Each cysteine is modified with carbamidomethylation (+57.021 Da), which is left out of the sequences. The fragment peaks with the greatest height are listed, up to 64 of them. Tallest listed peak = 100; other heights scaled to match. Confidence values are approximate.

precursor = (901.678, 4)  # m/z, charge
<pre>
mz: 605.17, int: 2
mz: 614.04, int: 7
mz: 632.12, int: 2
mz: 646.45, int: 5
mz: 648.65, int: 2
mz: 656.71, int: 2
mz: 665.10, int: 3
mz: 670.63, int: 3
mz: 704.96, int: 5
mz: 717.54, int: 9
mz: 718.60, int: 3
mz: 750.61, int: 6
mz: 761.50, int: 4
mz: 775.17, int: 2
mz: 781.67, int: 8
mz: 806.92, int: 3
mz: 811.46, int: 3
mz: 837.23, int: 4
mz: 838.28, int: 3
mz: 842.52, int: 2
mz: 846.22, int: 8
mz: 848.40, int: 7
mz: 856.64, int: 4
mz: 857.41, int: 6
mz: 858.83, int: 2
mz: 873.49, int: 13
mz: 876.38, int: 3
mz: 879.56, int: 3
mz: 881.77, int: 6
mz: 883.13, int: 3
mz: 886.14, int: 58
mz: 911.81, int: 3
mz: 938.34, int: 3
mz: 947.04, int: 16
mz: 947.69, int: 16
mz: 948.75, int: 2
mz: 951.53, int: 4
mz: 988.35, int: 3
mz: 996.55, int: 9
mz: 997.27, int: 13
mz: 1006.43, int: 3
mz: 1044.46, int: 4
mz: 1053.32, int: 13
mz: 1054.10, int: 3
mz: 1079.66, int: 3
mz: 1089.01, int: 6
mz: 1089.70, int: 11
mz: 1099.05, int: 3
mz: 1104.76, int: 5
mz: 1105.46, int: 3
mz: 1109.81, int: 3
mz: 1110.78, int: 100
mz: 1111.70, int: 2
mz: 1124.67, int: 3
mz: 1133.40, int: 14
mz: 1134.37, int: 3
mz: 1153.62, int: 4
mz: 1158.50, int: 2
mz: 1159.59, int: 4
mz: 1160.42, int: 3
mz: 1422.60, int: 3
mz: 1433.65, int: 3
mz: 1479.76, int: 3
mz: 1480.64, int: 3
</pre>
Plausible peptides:
1) DVMQNHLLQM[Oxidation]LCLVAMEKPASTNSDDVRDEK 95%
Formula: C148H247N43O53S4
Calculated monoisotopic mass: 3602.6837 Da
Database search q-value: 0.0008
Observed mass: 3602.683 Da
Matched peaks: y5 (646.45); y6 (761.50); y7 (876.38); y13 (1433.65); y13^2 (717.54); y17^2 (947.04); y18^2 (996.55); y19^2 (1053.32); y20^2 (1133.40); b8 (951.53); b9 (1079.66); b26^2 (1479.76)

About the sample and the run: The sample was taken from Homo sapiens. Recorded for this sample: strain: HEK293T; material: Flag-immunopurified G6PD from cells; genotype: wild-type G6PD; extract: in-gel trypsin digest of G6PD band. Proteolysis was carried out with trypsin. Spectra were acquired by CID fragmentation; the instrument was LTQ Orbitrap. MS2 resolution: low (0.5 m/z tolerance).